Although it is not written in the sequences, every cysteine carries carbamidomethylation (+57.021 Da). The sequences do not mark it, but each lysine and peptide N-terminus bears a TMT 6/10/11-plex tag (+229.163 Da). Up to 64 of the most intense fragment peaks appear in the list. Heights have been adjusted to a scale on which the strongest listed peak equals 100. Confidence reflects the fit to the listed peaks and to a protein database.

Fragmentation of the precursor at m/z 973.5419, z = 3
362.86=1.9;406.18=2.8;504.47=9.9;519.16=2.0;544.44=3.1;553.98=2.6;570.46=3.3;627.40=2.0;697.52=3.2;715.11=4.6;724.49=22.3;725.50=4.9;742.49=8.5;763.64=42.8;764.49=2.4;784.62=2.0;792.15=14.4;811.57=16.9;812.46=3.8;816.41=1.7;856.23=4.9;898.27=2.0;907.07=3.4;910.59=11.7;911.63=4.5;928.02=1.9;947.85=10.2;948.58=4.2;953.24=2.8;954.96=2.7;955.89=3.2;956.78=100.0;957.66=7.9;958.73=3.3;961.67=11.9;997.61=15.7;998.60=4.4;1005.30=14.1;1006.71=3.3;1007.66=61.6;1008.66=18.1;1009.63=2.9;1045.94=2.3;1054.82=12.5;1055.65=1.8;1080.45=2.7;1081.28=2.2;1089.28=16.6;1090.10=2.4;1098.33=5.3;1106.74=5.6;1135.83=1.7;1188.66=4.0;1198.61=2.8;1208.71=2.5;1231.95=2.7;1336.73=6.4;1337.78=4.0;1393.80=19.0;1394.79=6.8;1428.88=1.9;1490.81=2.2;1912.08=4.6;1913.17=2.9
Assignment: NLSPTPASPNQGPPPQVPVSPGPPK
Match confidence: almost certain
Mods: only the fixed ones
Elemental formula: C126[13C]8H214N32[15N]2O38
Monoisotopic mass: 2917.6067 Da
Precursor mass error: -1.0 ppm
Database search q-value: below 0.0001
Protein match: Endoplasmic reticulum junction formation protein lunapark (LNPK, Q9C0E8)
Species: Homo sapiens
Observed mass: 2917.604 Da
Order not fixed by the main ion series: N1-L2, P4-T5, P6-S8, P9-N10, P14-Q16, P18-V19, P23-K25
Matched peaks:
504.47: y8^2
544.44: b3
553.98: y9^2
570.46: y3
627.40: y4
697.52: b12^2
715.11: y12^2
724.49: y5
742.49: b5
763.64: y13^2
792.15: y14^2
811.57: y6
812.46: y6 isotope
856.23: y15^2
907.07: b16^2
910.59: y7 or b7
947.85: b17-H2O^2
956.78: b17^2
961.67: y17^2
997.61: b8
998.60: b8 isotope
1005.30: y18^2 or b18^2
1007.66: y8
1008.66: y8 isotope
1054.82: b19^2
1089.28: y20^2 or b20-H2O^2
1098.33: b20^2
1106.74: y9
1208.71: b10
1231.95: y23^2
1336.73: b11
1337.78: b11 isotope
1393.80: b12
1394.79: b12 isotope
1428.88: y12
1490.81: b13
1912.08: b17
1913.17: b17 isotope

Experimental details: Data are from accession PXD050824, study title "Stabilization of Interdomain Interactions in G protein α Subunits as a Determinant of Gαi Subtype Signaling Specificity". organism=Homo sapiens. On-bead tryptic digestion of proximity-labeled proteins, TMT 11-plex labeling, high-pH reversed-phase fractionation into eight fractions; nanoLC C18 50 cm, Orbitrap Fusion with multinotch SPS-MS3 quantitation. The digest was prepared with trypsin. Run on Orbitrap Fusion, fragmented with CID. Fragment m/z values are accurate only to about 0.5.